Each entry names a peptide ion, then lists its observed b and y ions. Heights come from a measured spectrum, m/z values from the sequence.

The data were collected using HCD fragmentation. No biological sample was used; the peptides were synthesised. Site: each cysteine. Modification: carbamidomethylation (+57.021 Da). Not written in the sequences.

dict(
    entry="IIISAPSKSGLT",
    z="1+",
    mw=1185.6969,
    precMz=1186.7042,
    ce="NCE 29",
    peakList={227.175: (11, "b2"), 340.259: (3, "b3"), 427.292: (3, "b4"), 498.329: (5, "b5"), 505.298: (11, "y5"), 592.330: (2, "y6"), 595.381: (1, "b6"), 682.413: (1, "b7"), 689.383: (100, "y7"), 760.420: (19, "y8"), 810.508: (4, "b8"), 847.452: (19, "y9"), 897.540: (17, "b9"), 954.562: (8, "b10"), 960.536: (12, "y10"), 1067.646: (26, "b11"), 1073.620: (2, "y11")}
)

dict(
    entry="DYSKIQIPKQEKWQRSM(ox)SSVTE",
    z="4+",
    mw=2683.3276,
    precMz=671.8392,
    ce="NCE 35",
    peakList={148.060: (100, "y1"), 249.108: (77, "y2"), 279.098: (12, "b2"), 366.130: (7, "b3"), 368.187: (2, "b6 2+"), 494.225: (5, "b4"), 495.233: (2, "y12 3+"), 537.303: (2, "b9 2+"), 601.332: (2, "b10 2+"), 607.309: (15, "b5"), 672.694: (11, "b16 3+"), 729.901: (2, "b12 2+"), 735.367: (17, "b6"), 750.716: (3, "b18 3+"), 773.742: (11, "y19 3+"), 779.727: (11, "b19 3+"), 846.432: (2, "b21 3+"), 848.451: (10, "b7")}
)

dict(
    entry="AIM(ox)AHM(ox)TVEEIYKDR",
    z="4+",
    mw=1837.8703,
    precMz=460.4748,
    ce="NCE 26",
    peakList={175.119: (8, "y1"), 185.128: (17, "b2"), 290.146: (4, "y2"), 291.156: (6, "y4 2+"), 332.164: (2, "b3"), 347.698: (9, "y5 2+"), 412.219: (12, "y6 2+"), 418.241: (11, "y3"), 476.740: (7, "y7 2+"), 479.566: (18, "y11 3+"), 503.245: (19, "y12 3+"), 526.275: (4, "y8 2+"), 552.257: (100, "y13 3+"), 576.798: (7, "y9 2+"), 581.304: (33, "y4"), 589.952: (16, "y14 3+"), 650.316: (8, "y10 2+"), 694.388: (6, "y5"), 718.846: (7, "y11 2+"), 754.364: (4, "y12 2+"), 823.431: (6, "y6"), 952.473: (7, "y7")}
)

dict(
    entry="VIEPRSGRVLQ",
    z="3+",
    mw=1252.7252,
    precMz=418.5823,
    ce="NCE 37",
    peakList={147.076: (22, "y1"), 213.160: (4, "b2"), 260.160: (5, "y2"), 448.259: (21, "b8 2+"), 456.772: (100, "y8 2+"), 521.294: (12, "y9 2+"), 572.352: (3, "y5"), 577.836: (35, "y10 2+"), 659.383: (12, "y6"), 895.511: (8, "b8")}
)

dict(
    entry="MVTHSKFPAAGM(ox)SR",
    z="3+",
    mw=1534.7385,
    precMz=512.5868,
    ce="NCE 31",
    peakList={175.119: (34, "y1"), 231.116: (32, "b2"), 262.151: (6, "y2"), 332.164: (5, "b3"), 353.171: (100, "y7 2+"), 416.213: (12, "b7 2+"), 426.705: (12, "y8 2+"), 464.739: (8, "b8 2+"), 466.208: (29, "y4"), 469.223: (17, "b4"), 490.753: (7, "y9 2+"), 500.258: (38, "b9 2+"), 534.269: (16, "y10 2+"), 535.776: (13, "b10 2+"), 537.245: (67, "y5"), 556.255: (13, "b5"), 602.798: (25, "y11 2+"), 608.282: (51, "y6"), 653.322: (54, "y12 2+"), 681.321: (3, "b13 2+"), 684.350: (20, "b6"), 702.856: (19, "y13 2+"), 705.335: (77, "y7"), 831.418: (21, "b7"), 852.403: (16, "y8"), 980.498: (6, "y9"), 1067.530: (11, "y10")}
)

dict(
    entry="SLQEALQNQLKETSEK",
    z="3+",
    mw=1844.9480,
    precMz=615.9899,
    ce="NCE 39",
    peakList={147.113: (100, "y1"), 201.123: (83, "b2"), 276.155: (25, "y2"), 329.182: (16, "b3"), 361.190: (6, "y6 2+"), 363.187: (46, "y3"), 458.225: (10, "b4"), 464.235: (64, "y4"), 529.262: (7, "b5"), 538.783: (9, "y9 2+"), 593.278: (65, "y5"), 602.812: (16, "y10 2+"), 642.346: (9, "b6"), 659.354: (24, "y11 2+"), 694.873: (14, "y12 2+"), 721.373: (65, "y6"), 742.391: (5, "b13 2+"), 759.394: (10, "y13 2+"), 834.457: (46, "y7"), 962.515: (12, "y8"), 1076.558: (35, "y9"), 1204.617: (14, "y10"), 1317.701: (5, "y11"), 1388.738: (5, "y12")}
)

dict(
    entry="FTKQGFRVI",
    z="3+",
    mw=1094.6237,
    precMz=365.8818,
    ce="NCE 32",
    peakList={132.102: (4, "y1"), 231.170: (2, "y2"), 249.123: (2, "b2"), 387.271: (12, "y3"), 424.261: (11, "y7 2+"), 433.238: (2, "b7 2+"), 474.785: (4, "y8 2+"), 534.340: (11, "y4"), 591.361: (69, "y5"), 719.420: (100, "y6"), 847.515: (1, "y7")}
)

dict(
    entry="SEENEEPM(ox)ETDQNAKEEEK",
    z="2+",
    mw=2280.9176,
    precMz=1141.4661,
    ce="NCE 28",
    peakList={147.113: (4, "y1"), 217.082: (9, "b2"), 276.155: (31, "y2"), 346.124: (12, "b3"), 405.198: (17, "y3"), 460.167: (20, "b4"), 534.241: (36, "y4"), 589.210: (62, "b5"), 662.336: (31, "y5"), 718.253: (87, "b6"), 733.373: (23, "y6"), 782.843: (100, "y13 2+"), 847.365: (36, "y14 2+"), 911.886: (17, "y15 2+"), 962.341: (10, "b8"), 968.907: (52, "y16 2+"), 975.474: (53, "y8"), 1033.429: (41, "y17 2+"), 1068.413: (18, "b18 2+"), 1090.501: (23, "y9"), 1091.383: (12, "b9"), 1191.549: (30, "y10"), 1307.458: (19, "b11"), 1320.591: (12, "y11"), 1549.559: (4, "b13"), 1564.680: (83, "y13")}
)

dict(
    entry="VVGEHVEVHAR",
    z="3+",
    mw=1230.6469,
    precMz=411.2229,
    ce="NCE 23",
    peakList={175.119: (2, "y1"), 192.111: (1, "y3 2+"), 199.144: (9, "b2"), 241.645: (1, "y4 2+"), 246.156: (2, "y2"), 256.166: (1, "b3"), 355.701: (1, "y6 2+"), 375.693: (1, "b7 2+"), 383.215: (3, "y3"), 385.208: (1, "b4"), 424.230: (15, "y7 2+"), 425.227: (1, "b8 2+"), 482.283: (3, "y4"), 488.752: (1, "y8 2+"), 493.756: (1, "b9 2+"), 517.262: (100, "y9 2+"), 522.267: (2, "b5"), 566.797: (46, "y10 2+"), 611.326: (8, "y5"), 710.394: (6, "y6"), 750.378: (1, "b7"), 847.453: (1, "y7")}
)